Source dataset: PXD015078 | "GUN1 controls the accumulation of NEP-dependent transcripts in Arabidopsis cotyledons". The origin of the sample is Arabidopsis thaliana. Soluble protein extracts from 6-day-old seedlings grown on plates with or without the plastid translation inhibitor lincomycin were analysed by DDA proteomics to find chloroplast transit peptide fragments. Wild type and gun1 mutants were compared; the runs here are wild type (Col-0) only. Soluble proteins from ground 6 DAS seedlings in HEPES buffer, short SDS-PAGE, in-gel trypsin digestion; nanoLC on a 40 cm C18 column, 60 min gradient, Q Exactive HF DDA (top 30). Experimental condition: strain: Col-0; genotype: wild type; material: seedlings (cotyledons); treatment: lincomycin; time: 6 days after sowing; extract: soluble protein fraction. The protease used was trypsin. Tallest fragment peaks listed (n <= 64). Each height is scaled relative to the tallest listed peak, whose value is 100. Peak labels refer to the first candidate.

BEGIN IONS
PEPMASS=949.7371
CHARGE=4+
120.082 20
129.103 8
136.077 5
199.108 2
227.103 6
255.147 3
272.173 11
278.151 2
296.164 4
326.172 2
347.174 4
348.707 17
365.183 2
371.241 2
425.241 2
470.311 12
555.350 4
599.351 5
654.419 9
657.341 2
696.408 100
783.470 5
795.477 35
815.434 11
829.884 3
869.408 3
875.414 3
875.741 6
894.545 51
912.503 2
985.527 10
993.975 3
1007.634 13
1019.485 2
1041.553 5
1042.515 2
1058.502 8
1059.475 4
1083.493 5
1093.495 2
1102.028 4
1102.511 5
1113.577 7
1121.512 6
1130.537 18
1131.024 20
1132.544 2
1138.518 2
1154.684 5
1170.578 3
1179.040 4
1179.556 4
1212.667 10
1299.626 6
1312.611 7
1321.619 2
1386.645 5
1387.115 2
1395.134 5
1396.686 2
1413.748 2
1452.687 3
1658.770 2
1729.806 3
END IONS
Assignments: y2 = 272.17; y3 = 371.24; y4 = 470.31; y5 = 599.35; y6 = 696.41; y6^2 = 348.71; y7 = 795.48; y8 = 894.55; y9 = 1007.63; y10 = 1154.68; b5 = 555.35; b6 = 654.42; b7 = 783.47; b8 = 912.50; b9 = 1041.55; b10 = 1170.58; b11 = 1299.63; b14 = 1658.77; b14^2 = 829.88; b15 = 1729.81; b17^2 = 993.98; b18^2 = 1058.50; b19^2 = 1102.03; b20^2 = 1130.54; b21^2 = 1179.04; b24^2 = 1321.62; b25^2 = 1395.13; y2-NH3 = 255.15; b4-NH3 = 425.24; b19-NH3^2 = 1093.50; b20-H2O^2 = 1121.51; b24-H2O^2 = 1312.61; b25-NH3^2 = 1386.65; internal-PT = 199.11; internal-PE = 227.10; internal-PPT-H2O = 278.15; internal-PPT = 296.16; internal-VPE = 326.17; imm F = 120.08
Best candidate: KLAELVEEEEETEEAKEESGPPTSFIVVPEVVPR
ID confidence: very high, 99%
Calculated monoisotopic mass: 3794.8990 Da | Precursor mass error: +5.4 ppm | Observed mass: 3794.919 Da